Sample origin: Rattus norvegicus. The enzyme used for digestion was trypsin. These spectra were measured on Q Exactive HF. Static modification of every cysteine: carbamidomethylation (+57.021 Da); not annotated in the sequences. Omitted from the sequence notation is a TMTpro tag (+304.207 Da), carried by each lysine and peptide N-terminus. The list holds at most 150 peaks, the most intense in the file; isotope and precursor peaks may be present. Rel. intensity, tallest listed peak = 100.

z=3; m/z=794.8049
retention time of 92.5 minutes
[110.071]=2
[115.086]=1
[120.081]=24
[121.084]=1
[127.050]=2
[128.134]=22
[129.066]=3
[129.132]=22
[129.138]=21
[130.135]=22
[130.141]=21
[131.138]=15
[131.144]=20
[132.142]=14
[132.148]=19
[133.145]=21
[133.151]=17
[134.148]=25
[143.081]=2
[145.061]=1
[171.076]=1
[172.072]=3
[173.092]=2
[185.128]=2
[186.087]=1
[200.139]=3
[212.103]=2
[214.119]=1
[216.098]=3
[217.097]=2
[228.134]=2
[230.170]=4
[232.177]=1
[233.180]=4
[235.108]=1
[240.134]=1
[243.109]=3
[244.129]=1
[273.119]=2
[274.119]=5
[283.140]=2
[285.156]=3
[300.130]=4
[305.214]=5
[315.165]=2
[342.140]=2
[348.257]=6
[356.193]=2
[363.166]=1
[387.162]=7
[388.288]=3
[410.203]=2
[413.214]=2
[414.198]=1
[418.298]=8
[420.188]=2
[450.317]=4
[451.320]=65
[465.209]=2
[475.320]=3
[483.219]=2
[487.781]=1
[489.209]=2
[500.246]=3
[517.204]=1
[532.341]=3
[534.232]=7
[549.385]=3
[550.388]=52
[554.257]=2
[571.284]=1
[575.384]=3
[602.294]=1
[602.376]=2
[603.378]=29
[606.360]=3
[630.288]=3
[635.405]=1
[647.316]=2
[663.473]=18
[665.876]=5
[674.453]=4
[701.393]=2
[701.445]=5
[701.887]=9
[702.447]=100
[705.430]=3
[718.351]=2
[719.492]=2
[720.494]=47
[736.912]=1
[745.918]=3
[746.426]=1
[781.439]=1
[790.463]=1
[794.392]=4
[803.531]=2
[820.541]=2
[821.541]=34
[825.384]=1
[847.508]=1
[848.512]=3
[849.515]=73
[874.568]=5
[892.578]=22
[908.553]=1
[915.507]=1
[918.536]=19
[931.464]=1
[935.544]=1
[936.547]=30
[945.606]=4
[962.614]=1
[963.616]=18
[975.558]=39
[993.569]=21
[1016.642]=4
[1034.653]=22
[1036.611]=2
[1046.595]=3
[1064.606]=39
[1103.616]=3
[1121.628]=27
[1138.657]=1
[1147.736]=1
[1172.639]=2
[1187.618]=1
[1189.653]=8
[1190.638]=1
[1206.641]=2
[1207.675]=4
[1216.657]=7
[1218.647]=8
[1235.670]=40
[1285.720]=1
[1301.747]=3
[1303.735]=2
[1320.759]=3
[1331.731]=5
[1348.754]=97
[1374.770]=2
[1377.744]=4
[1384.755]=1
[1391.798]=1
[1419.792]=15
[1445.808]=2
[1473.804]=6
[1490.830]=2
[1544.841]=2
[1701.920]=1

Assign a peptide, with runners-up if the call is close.
LGGAVFSGAGNIAAATGLVK
P(correct): 99%

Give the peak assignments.
451.320 -> y1, 550.388 -> y2, 663.473 -> y3, 720.494 -> y4, 821.541 -> y5, 892.578 -> y6, 963.616 -> y7, 1034.653 -> y8, 1147.736 -> y9, 418.298 -> b1, 475.320 -> b2, 532.341 -> b3, 603.378 -> b4, 702.447 -> b5, 849.515 -> b6, 936.547 -> b7, 993.569 -> b8, 1064.606 -> b9, 1121.628 -> b10, 1235.670 -> b11, 1348.754 -> b12, 1419.792 -> b13, 1490.830 -> b14, 803.531 -> y5-H2O, 874.568 -> y6-H2O, 945.606 -> y7-H2O, 1016.642 -> y8-H2O, 918.536 -> b7-H2O, 975.558 -> b8-H2O, 1046.595 -> b9-H2O, 1103.616 -> b10-H2O, 1218.647 -> b11-NH3, 1331.731 -> b12-NH3, 1473.804 -> b14-NH3, 1544.841 -> b15-NH3, 1701.920 -> b17-H2O, 575.384 -> a4, 674.453 -> a5, 908.553 -> a7, 1036.611 -> a9, 1207.675 -> a11, 1320.759 -> a12, 1391.798 -> a13, 115.086 -> int AA-CO, 127.050 -> int SG-H2O, 129.066 -> int GA, 143.081 -> int AA, 145.061 -> int SG, 172.072 -> int GN, 173.092 -> int AT, 185.128 -> int IA, 186.087 -> int GGA, 200.139 -> int NI-CO, 214.119 -> int AAA, 216.098 -> int SGA, 217.097 -> int FS-H2O, 228.134 -> int NI, 235.108 -> int FS, 243.109 -> int AGN, 244.129 -> int AAT, 273.119 -> int SGAG, 285.156 -> int GNI, 300.130 -> int GAGN, 315.165 -> int AAAT, 356.193 -> int AGNI, 363.166 -> int FSGA, 120.081 -> imm(F), 305.214 -> whole tag, 128.134 -> reporter, 129.132 -> reporter, 129.138 -> reporter, 130.135 -> reporter, 130.141 -> reporter, 131.138 -> reporter, 131.144 -> reporter, 132.142 -> reporter, 132.148 -> reporter, 133.145 -> reporter, 133.151 -> reporter, 134.148 -> reporter, 121.084 -> imm(F) 13C

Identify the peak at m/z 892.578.
The peak at m/z 892.578 is assigned to y6, which represents the last 6 residues (ATGLVK), charge 1+.

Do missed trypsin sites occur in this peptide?
There are none.

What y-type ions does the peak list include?
y1, y2, y3, y4, y5, y6, y7, y8 and y9.